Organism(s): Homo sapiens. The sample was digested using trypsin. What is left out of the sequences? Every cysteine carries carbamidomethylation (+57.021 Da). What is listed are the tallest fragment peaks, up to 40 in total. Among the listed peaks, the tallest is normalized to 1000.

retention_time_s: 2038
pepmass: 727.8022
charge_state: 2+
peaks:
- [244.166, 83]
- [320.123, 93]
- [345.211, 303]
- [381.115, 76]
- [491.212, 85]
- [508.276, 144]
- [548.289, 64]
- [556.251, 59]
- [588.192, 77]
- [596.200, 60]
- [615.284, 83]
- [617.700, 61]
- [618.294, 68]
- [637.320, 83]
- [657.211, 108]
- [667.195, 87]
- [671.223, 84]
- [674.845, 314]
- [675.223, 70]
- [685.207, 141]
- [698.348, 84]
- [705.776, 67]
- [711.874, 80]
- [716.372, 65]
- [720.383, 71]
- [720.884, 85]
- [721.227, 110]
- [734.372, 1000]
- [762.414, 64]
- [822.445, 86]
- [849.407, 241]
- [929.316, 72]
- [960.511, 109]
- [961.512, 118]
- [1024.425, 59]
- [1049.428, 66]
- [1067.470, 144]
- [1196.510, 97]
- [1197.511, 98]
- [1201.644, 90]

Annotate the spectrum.
244.166 y2, 345.211 y3, 508.276 y4, 637.320 y5, 734.372 y6, 849.407 y7, 1067.470 y8, 1196.510 y9, 721.227 b5, 716.372 y6-H2O, 588.192 b4-H2O, 929.316 b7-H2O, 491.212 PEYT internal, 1197.511 y9 iso1

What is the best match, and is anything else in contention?
EEEW[+31.9898]DPEYTPK
Posterior probability: 90%

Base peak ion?
It is y6 at m/z 734.372: the last 6 residues (PEYTPK), charge 1+.

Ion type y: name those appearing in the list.
y2, y3, y4, y5, y6, y7, y8 and y9.

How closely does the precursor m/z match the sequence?
The m/z calculates to 727.8015, so the error is +0.9 ppm.

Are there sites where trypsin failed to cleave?
No, none.